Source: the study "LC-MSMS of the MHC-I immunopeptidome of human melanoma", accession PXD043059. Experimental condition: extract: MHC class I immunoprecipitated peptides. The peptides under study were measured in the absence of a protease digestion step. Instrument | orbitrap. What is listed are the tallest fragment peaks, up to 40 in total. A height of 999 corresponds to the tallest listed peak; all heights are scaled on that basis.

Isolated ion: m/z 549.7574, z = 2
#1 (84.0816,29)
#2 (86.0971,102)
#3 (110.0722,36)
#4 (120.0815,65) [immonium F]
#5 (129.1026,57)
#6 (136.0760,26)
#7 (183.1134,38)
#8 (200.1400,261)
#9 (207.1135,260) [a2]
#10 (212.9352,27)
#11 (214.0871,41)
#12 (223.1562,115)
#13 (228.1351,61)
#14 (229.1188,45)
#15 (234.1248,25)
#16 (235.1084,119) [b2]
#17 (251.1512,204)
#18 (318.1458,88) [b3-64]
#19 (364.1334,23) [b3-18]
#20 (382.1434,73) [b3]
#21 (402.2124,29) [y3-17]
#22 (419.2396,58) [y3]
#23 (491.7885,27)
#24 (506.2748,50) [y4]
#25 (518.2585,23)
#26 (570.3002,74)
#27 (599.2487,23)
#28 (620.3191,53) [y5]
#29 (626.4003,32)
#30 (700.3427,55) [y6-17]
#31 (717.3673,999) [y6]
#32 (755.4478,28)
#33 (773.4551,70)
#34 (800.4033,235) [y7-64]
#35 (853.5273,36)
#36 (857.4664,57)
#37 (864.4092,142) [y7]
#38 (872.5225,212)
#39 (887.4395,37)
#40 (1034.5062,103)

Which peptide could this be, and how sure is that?
1. SFM[Oxidation]PNSPRF (almost certain)

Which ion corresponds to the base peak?
You are looking at y6 at m/z 717.3673, which corresponds to the last 6 residues (PNSPRF), charge 1+.